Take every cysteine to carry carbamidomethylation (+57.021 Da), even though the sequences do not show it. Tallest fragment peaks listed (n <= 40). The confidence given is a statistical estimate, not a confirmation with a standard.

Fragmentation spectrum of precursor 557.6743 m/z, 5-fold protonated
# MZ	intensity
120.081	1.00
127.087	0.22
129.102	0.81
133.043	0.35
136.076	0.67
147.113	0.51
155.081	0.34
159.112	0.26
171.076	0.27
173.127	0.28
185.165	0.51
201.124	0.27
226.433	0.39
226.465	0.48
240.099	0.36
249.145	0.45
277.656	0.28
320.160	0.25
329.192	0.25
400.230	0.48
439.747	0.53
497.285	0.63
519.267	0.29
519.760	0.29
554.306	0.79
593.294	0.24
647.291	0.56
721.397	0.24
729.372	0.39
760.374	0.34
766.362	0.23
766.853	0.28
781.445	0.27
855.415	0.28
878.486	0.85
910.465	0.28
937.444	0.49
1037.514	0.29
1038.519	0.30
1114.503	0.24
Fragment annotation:
  120.081 immonium F
  129.102 y1-H2O
  133.043 immonium C(cam)
  136.076 immonium Y
  147.113 y1
  439.747 y8²⁺
  519.267 b9-H2O²⁺
  519.760 y9²⁺
  593.294 y10²⁺
  766.362 y14²⁺
  855.415 b7
  878.486 y8
  1037.514 b9-H2O
  1038.519 y9
Top candidate: VYLHNNNISVVGSSDFCPPGHNTKK
Certainty: fairly confident, 90%
Alternatives: none close
Chemical formula: C121H186N36O38S
Share of listed intensity explained: 41%
Bonds covered: 6 of 24
Protein match: Decorin (DCN, P07585)
Location: 297-321
Taxon: Homo sapiens
Peptide ends: one end was not made by the enzyme

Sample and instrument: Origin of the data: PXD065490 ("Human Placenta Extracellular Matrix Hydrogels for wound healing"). Organism(s): Homo sapiens. The sample: material: decellularized placental extracellular matrix. Protein digestion was performed with trypsin. Measured on Orbitrap Exploris 480.